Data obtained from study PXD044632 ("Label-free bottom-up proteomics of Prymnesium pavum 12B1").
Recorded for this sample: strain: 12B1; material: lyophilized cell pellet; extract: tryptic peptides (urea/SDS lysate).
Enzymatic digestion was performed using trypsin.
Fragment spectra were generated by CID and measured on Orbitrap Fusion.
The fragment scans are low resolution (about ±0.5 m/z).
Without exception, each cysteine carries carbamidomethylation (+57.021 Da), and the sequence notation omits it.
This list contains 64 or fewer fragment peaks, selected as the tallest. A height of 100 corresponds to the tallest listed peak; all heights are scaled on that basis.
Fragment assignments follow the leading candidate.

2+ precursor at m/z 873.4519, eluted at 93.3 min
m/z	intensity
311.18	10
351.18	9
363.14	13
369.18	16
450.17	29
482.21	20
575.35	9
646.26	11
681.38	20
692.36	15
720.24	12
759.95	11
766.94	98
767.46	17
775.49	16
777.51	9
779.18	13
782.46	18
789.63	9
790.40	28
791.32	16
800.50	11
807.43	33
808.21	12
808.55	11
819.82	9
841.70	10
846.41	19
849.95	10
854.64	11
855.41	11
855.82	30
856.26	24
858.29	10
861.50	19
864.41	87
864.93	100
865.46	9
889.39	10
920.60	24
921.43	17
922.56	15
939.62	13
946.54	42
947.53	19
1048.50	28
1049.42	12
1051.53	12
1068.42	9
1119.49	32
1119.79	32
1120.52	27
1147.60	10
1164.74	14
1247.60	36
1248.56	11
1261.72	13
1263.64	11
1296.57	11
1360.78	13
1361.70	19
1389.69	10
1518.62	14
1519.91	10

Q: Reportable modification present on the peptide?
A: The answer is no.

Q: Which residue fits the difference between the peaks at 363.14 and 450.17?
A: The peaks are 87.03 apart, matching serine (S) with residue mass 87.03.

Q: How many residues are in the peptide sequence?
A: It has 16 residues.

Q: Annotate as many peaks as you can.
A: 363.14 is y3 +STR; 450.17 is y4 +S; 692.36 is y6 +EL; 807.43 is y7 +D; 920.60 is y8 +I; 1048.50 is y9 +Q; 1119.79 is y10 +A; 1247.60 is y11 +Q; 1360.78 is y12 +L; 1518.62 is y14 +SA; 759.95 is y14++; 939.62 is b9; 1296.57 is b12 +DEL; 790.40 is y7-NH3; 369.18 is b4-NH3; 482.21 is b5-NH3; 681.38 is b7-NH3; 864.41 is precursor-H2O++; 791.32 is y7-NH3 isotope; 1049.42 is y9 isotope; 1248.56 is y11 isotope

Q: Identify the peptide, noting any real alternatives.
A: QVSALQAQIDELSSTR (0.99)

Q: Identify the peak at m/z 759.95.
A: The ion y14++ gives the peak at m/z 759.95; it corresponds to the last 14 residues (SALQAQIDELSSTR), charge 2+.

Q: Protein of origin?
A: Uncharacterized protein (AB1Y20_006109, A0AB34J475), residues 174 to 189.

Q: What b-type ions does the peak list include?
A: b9 and b12.